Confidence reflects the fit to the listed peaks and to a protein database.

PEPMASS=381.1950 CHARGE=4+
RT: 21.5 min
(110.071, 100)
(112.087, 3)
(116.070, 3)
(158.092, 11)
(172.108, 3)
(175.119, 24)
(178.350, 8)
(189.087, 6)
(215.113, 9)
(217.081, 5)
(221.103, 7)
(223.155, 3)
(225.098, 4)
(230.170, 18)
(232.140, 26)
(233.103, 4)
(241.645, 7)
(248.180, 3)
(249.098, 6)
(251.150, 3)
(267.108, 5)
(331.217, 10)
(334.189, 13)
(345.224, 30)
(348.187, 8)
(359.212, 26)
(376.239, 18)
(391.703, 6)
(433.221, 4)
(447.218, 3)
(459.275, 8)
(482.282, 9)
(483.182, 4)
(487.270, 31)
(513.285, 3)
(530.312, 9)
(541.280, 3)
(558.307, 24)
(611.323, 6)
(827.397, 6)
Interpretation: [TMT6plex]-EQAHSEEHLGR [secure]
PTMs: a TMT 6/10/11-plex tag on the N-terminus | Error: -1.7 ppm | Share of listed intensity explained: 86% | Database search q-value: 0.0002 | From protein: Microtubule-associated protein tau (MAPT, P10636) | Organism: Homo sapiens | Measured neutral mass: 1520.751 Da | Order taken from the database: none
Interpreted peaks: 110.071 H immonium, 487.270 b2+, 345.224 y3+, 359.212 b1+, 232.140 y2+, 558.307 b3+, 175.119 y1+, 230.170 tag ion, 158.092 y1-NH3+, 331.217 a1+, 530.312 a3+, 215.113 y2-NH3+, 482.282 y4+, 459.275 a2+, 348.187 b4++, 241.645 y4++, 827.397 y7+, 249.098 int. EH-H2O, 391.703 b5++, 611.323 y5+, 189.087 int. SE-CO, 267.108 int. EH, 217.081 int. SE, 225.098 int. HS, 483.182 int. HSEE, 112.087 R-NH3 immonium, 223.155 int. HL-CO, 251.150 int. HL, 447.218 b6-H2O++, 541.280 b3-NH3+

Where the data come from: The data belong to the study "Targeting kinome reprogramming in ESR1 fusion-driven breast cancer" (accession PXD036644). Organisms in this study: Homo sapiens and Mus musculus. Sample details: material: patient-derived xenograft tumor; clinical group: ER-positive breast cancer; fraction: 04. The proteins underwent trypsin digestion. Spectra from LTQ Orbitrap, fragmentation method HCD.